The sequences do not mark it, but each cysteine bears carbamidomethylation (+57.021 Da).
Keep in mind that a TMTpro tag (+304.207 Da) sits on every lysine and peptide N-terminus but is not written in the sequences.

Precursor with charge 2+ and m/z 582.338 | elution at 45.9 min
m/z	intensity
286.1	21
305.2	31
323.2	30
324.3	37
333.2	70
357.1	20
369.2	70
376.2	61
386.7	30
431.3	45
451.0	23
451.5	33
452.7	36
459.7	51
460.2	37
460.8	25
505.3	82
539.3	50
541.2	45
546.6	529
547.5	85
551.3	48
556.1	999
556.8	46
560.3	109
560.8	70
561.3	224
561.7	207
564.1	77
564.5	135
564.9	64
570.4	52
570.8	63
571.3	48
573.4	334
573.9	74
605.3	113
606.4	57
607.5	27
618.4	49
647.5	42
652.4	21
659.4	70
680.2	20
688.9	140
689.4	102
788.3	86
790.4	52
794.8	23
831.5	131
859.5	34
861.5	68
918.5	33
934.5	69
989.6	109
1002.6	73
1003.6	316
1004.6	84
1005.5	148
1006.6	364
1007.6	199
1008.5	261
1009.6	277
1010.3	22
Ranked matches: {"AELTAAGAR": "secure, 99%"}
Formula: C43[13C]7H87N13[15N]2O16 | Calculated mass: 1162.6631 Da | Matched intensity: 23% | Bonds covered: 7 of 8 | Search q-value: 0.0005 | Neutral mass: 1162.661 Da
Identified fragments: 546.6 is y6, 659.4 is y7, 788.3 is y8, 376.2 is b1, 505.3 is b2, 618.4 is b3, 790.4 is b5, 861.5 is b6, 918.5 is b7, 989.6 is b8, 286.1 is y3-NH3, 573.4 is precursor-H2O^2+, 547.5 is y6 13C

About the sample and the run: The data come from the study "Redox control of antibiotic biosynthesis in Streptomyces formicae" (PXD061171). Species of origin: Streptomyces formicae. Sample details: material: whole-cell biomass; medium: SFM agar; time: 5 days growth. The proteins underwent trypsin digestion. Instrument used: Orbitrap Eclipse. Fragmentation used: CID. Fragment tolerance: 0.5 m/z.